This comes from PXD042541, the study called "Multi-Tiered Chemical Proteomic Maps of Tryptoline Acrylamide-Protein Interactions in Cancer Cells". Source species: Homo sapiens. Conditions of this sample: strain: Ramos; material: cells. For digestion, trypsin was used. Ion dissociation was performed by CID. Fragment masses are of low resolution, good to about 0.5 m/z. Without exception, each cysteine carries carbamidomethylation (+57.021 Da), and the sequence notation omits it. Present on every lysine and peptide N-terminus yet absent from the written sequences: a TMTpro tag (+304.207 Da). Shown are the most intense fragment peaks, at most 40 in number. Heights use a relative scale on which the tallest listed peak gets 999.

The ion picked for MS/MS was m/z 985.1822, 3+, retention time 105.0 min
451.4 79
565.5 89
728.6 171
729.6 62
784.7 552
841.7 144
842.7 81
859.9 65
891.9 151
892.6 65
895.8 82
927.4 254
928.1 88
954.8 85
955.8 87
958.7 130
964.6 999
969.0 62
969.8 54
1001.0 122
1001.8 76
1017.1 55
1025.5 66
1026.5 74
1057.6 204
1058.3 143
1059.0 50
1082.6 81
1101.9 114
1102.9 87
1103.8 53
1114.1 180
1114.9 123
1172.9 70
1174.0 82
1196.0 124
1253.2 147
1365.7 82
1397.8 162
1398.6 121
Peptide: M[Oxidation]ASIYSEEGNIEHAFILYNK
Confidence in the match: 90%
Chemical formula: C121[13C]14H207N27[15N]4O40S
Calculated monoisotopic mass: 2952.5188 Da
Precursor error: +2.0 ppm
Matched intensity: 24%
Backbone bonds with an ion: 7 of 19
Source protein: STAM-binding protein (STAMBP, O95630)
Species: Homo sapiens
Measured neutral mass: 2952.525 Da
Order taken from the database: M1-H13
Fragment matches: 451.4 (y1), 565.5 (y2), 728.6 (y3), 729.6 (y3 iso1), 841.7 (y4), 842.7 (y4 iso1), 891.9 (b13^2), 927.4 (b14^2), 954.8 (y5), 1101.9 (y6), 1102.9 (y6 iso1)